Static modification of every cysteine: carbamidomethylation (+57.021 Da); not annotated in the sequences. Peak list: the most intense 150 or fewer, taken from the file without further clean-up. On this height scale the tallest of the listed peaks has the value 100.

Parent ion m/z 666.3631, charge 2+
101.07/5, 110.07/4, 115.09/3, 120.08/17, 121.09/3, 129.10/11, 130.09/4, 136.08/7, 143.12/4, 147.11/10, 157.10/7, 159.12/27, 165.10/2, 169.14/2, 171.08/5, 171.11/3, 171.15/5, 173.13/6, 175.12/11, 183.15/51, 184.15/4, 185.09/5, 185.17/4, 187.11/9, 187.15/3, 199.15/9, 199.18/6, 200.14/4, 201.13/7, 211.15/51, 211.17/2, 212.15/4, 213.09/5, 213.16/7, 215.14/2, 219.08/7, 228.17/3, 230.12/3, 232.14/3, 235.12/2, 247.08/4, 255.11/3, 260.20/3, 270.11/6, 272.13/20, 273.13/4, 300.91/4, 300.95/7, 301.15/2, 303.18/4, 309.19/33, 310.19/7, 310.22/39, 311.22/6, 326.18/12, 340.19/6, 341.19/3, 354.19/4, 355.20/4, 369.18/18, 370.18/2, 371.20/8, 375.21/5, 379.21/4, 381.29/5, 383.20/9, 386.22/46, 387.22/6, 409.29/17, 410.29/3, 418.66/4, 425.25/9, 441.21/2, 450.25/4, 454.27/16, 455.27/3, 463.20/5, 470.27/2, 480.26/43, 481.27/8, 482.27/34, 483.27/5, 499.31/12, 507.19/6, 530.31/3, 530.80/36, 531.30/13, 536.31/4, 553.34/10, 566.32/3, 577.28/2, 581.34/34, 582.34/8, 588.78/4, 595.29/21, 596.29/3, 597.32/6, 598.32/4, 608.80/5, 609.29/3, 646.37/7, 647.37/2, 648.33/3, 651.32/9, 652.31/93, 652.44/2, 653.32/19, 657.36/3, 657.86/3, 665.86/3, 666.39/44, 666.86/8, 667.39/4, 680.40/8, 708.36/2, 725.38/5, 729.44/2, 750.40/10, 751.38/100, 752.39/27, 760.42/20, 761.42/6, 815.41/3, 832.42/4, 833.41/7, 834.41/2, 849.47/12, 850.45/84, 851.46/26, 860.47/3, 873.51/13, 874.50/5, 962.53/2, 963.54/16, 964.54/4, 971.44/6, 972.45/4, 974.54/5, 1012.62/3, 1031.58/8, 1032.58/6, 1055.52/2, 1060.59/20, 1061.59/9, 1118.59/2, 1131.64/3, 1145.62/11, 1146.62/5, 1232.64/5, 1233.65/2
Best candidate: SVNGTLNFIPNR
Estimated probability: 99%
Other possibilities: n/a
Modifications: none
Formula: C58H94N18O18
Calculated mass: 1330.6993 Da
Precursor error: +9.2 ppm
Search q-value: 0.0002
Source protein: Mechanosensitive ion channel family protein (RAK27_06815, A0AAW9K0I7)
Protein positions: 180-191
Protein's organism: Carnobacterium maltaromaticum
Order not fixed by the main ion series: S1-V2, P10-N11
Fragment ions:
* 120.08 = imm. F
* 121.09 = imm. F isotope
* 159.12 = a2+
* 175.12 = y1+
* 187.11 = b2+
* 301.15 = b3+
* 386.22 = y3+
* 387.22 = y3+ isotope
* 441.21 = b5-H2O+
* 499.31 = y4+
* 646.37 = y5+
* 647.37 = y5+ isotope
* 657.36 = prec-H2O++
* 657.86 = prec-H2O++ isotope
* 760.42 = y6+
* 761.42 = y6+ isotope
* 815.41 = b8-H2O+
* 873.51 = y7+
* 874.50 = y7+ isotope
* 974.54 = y8+
* 1031.58 = y9+
* 1032.58 = y9+ isotope
* 1145.62 = y10+
* 1146.62 = y10+ isotope

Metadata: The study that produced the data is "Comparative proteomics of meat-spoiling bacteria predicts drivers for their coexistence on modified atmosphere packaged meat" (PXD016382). Protein cleavage by trypsin. MS/MS on Q Exactive HF-X, fragmentation by HCD.